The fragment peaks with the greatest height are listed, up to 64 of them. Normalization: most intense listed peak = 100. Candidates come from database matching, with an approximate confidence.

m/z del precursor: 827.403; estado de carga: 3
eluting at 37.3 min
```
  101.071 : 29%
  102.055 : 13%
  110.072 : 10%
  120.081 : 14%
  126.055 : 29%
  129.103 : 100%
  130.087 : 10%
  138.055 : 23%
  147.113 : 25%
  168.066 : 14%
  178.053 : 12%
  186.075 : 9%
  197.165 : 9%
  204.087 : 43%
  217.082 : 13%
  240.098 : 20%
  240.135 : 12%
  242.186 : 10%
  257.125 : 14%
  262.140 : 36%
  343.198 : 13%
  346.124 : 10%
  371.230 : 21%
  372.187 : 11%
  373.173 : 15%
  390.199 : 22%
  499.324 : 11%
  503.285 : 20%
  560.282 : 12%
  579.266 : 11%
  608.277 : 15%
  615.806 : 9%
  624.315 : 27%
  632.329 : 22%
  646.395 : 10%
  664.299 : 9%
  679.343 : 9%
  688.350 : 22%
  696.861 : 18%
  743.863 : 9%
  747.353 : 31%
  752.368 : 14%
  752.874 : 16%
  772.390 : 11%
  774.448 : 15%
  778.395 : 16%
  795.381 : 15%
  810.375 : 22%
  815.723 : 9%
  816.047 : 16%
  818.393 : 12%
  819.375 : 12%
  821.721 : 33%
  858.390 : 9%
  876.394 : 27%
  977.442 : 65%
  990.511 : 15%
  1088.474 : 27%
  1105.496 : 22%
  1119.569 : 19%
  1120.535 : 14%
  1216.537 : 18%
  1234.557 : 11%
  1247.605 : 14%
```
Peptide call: KIEKFQSEEQQQTEDELQDK
Posterior probability: 0.99
Mods: none | Explained intensity: 69% | Bond coverage: 17 of 19 | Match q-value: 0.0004 | Protein match: Beta-casein (CSN2, P02666) | Position in protein: 44-63 | Order taken from the database: K1-I2, S7-E8
Annotation:
101.071  imm(Q)
102.055  imm(E)
120.081  imm(F)
129.103  y1-H2O
130.087  y1-NH3
147.113  y1
217.082  internal SE
242.186  b2
257.125  internal QQ
262.140  y2
346.124  internal SEE
371.230  b3
372.187  y3-H2O
373.173  y3-NH3
390.199  y3
499.324  b4
503.285  y4
560.282  b9²⁺
608.277  y10-H2O²⁺
615.806  b10-NH3²⁺
624.315  b10²⁺
632.329  y5
646.395  b5
679.343  b11-H2O²⁺
688.350  b11²⁺
743.863  b12-NH3²⁺
747.353  y6
752.368  b12²⁺
752.874  b12²⁺+i
774.448  b6
821.721  prec-NH3³⁺
858.390  y7-H2O
876.394  y7
977.442  y8
990.511  b8
1088.474  y9-NH3
1105.496  y9
1119.569  b9
1216.537  y10-NH3
1247.605  b10

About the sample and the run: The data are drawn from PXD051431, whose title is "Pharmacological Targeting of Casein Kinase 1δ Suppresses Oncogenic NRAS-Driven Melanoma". The sample was sourced from Homo sapiens. The protein sample was treated with trypsin for digestion. Fragment spectra were generated by HCD and measured on Q Exactive.